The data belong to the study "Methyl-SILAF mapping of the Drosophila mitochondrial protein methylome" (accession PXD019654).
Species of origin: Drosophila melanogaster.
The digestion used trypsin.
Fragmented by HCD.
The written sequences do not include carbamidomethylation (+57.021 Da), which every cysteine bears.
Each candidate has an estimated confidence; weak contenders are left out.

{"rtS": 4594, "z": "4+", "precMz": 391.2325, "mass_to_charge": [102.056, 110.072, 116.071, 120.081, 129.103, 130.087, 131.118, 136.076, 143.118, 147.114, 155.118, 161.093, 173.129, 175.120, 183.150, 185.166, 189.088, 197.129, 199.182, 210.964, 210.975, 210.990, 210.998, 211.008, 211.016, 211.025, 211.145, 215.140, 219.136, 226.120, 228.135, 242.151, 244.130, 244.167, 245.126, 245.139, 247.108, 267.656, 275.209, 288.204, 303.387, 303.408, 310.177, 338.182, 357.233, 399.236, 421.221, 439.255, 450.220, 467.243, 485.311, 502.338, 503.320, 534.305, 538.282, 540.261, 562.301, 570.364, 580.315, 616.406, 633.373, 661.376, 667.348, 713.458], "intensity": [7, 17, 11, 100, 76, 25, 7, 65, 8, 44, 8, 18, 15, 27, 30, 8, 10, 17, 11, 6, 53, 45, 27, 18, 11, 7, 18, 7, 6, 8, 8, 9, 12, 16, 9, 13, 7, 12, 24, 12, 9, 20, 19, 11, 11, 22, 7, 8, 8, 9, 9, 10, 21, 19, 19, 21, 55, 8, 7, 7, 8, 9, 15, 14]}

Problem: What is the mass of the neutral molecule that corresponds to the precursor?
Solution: Using (m/z − 1.00728) × 4, the mass is 1560.901 Da.

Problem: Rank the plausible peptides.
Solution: LREYVTSPIIN[Deamidated]KK (highly likely)

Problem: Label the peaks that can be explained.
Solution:
147.11,y1 +K
275.21,y2 +K
503.32,y4 +IN[Deamidated]
616.41,y5 +I
713.46,y6 +P
357.23,y6^2
399.24,b3 +LRE
562.30,b4 +Y
661.38,b5 +V
129.10,y1-18
130.09,y1-17
485.31,y4-18
534.31,a4
633.37,a5
439.26,int PIIN[Deamidated]
102.06,imm(E)
136.08,imm(Y)